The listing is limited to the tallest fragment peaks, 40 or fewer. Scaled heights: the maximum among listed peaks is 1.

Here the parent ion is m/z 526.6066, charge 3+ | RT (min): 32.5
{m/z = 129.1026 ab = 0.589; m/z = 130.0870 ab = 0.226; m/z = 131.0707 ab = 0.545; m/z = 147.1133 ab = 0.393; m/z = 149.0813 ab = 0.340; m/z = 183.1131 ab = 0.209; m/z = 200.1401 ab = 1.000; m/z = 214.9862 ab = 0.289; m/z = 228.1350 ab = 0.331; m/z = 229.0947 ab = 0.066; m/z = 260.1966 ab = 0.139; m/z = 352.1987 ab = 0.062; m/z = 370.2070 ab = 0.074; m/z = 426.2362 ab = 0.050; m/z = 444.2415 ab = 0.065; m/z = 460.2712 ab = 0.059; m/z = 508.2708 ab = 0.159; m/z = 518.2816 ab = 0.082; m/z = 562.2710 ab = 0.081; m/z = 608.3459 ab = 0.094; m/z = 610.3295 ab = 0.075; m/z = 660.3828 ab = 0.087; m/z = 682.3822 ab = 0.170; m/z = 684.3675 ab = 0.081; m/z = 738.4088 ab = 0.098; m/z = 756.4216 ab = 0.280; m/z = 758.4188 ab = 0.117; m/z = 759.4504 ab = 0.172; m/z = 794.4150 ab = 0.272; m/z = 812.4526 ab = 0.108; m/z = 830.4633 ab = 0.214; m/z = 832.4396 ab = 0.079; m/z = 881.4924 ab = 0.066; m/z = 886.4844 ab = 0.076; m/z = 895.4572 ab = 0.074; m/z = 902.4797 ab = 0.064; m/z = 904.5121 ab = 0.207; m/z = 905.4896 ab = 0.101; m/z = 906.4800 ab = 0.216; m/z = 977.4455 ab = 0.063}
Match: NINLNNTPNHDAIK
Certainty: 90%
Other candidates: none in contention
Monoisotopic mass: 1576.7958 Da; Precursor mass error: +1.4 ppm; Share of listed intensity explained: 42%; Bond coverage: 6 of 13; Protein match: AAA family ATPase, putative (PF3D7_0707400, C0H4M1); Protein positions: 641-654; Organism: Plasmodium falciparum
Peak assignments: 147.1133 is y1 +K, 260.1966 is y2 +I, 794.4150 is y7, 895.4572 is y8 +T, 562.2710 is y10²⁺ +NN, 228.1350 is b2 +NI, 129.1026 is y1-H2O, 130.0870 is y1-NH3, 200.1401 is a2

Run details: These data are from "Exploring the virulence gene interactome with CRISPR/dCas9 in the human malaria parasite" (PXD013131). organism=Plasmodium falciparum 3D7. Sample details: strain: 3D7. Digestion of the proteins employed trypsin. Instrument = Q Exactive HF-X; fragmentation = HCD.